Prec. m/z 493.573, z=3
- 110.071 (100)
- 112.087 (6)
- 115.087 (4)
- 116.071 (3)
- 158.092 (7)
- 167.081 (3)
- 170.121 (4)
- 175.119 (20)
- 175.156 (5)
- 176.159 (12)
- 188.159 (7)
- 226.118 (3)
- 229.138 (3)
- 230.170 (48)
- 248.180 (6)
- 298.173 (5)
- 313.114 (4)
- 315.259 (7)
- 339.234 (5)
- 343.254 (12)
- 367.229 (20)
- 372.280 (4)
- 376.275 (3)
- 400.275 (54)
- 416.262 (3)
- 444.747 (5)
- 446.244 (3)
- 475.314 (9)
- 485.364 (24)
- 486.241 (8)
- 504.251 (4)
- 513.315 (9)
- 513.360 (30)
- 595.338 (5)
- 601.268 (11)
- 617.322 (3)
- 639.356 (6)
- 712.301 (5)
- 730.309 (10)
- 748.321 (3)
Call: (tmt)-HLDM(ox)GS(ph)PQLR (very likely, 85%) / (tmt)-LGIHEDS(ph)QNR at M+1 (long shot, 10%)
PTMs: a TMT 6/10/11-plex tag on the N-terminus, oxidation on M4 and phosphorylation on S6
Chemical formula: C56[13C]4H101N17[15N]O21PS
Calculated mass: 1477.6952 Da
Explained intensity: 48%
Bond coverage: 5 of 9
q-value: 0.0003
Protein match: Centrosomal protein of 68 kDa (CEP68, Q76N32)
Protein positions: 430-439
Annotation under the best match:
- y(1), 175.119
- y(3), 416.262
- y(4), 513.315
- b(1), 367.229
- b(3), 595.338
- b(3)^2, 298.173
- y(1)-17, 158.092
- y(6)-98, 639.356
- a(1), 339.234
- imm(H), 110.071
- imm(R-17), 112.087
- tag ion, 230.170

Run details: Source species: Homo sapiens. Digest: trypsin. Source instrument: Q Exactive.